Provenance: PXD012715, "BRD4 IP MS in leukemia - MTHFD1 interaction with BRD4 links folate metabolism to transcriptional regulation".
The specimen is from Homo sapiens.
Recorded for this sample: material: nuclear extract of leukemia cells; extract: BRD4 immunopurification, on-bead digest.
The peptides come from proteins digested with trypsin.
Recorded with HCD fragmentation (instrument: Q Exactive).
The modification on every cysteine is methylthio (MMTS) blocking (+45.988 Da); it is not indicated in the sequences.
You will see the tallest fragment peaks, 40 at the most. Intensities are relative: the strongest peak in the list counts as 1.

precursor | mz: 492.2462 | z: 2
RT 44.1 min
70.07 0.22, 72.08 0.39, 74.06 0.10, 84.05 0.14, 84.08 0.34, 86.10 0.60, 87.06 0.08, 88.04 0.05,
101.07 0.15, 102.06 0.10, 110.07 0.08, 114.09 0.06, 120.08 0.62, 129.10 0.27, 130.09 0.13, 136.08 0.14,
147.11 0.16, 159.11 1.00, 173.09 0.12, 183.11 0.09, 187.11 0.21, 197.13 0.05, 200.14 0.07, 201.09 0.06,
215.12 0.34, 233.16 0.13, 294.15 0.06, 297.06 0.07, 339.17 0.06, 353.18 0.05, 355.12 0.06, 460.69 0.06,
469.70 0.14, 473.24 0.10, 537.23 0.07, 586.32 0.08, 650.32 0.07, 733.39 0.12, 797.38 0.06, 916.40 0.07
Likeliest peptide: SVFLDQM[+15.9949]K
Chance of being right: 99%
Competing matches: none
PTMs: oxidation on M7
Molecular formula: C43H70N10O14S
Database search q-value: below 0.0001
Protein: eIF5-mimic protein 1 (BZW2, Q9Y6E2)
Residues: 392-399
Peaks accounted for: 72.08: Imm-V | 84.05: Imm-Q-NH3 | 84.08: Imm-K-NH3 | 86.10: Imm-L/I | 88.04: Imm-D | 101.07: Imm-Q | 120.08: Imm-F | 129.10: y1-H2O | 130.09: y1-NH3 | 147.11: y1 | 159.11: a2 | 187.11: b2 | 294.15: y2 | 473.24: y4-CH4SO | 537.23: y4 | 586.32: y5-CH4SO | 650.32: y5 | 733.39: y6-CH4SO | 797.38: y6